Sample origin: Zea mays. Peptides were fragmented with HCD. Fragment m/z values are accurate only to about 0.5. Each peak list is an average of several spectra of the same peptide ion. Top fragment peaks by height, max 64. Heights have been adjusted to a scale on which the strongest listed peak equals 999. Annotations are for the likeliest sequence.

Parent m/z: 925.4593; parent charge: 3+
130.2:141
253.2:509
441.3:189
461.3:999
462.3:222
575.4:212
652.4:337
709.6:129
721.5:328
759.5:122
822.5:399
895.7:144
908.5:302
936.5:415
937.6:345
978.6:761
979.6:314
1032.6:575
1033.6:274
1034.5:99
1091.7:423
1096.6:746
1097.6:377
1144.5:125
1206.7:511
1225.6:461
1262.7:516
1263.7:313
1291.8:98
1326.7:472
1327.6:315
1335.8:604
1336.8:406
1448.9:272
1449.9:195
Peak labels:
  461.3 y(4)
  721.5 y(6) +M[Oxidation]L
  822.5 y(7) +T
  936.5 y(8) +N
  1096.6 y(9) +C[Carbamidomethyl]
  1225.6 y(10) +E
  1326.7 y(11) +T
  978.6 b(9)
  1091.7 b(10) +I
  1206.7 b(11) +D
  1335.8 b(12) +E
  1448.9 b(13) +L
  1291.8 b(23)-H2O^2
  462.3 y(4) isotope
  979.6 b(9) isotope
  1097.6 y(9) isotope
  1327.6 y(11) isotope
  1336.8 b(12) isotope
  1449.9 b(13) isotope
Possible identities:
#1 IRPGINPVMIDELTEC[Carbamidomethyl]NTM[Oxidation]LSAQR, 90%
Elemental formula: C115H196N34O39S3
Calculated mass: 2773.3561 Da
Explained intensity: 66%
Bond coverage: 11 of 23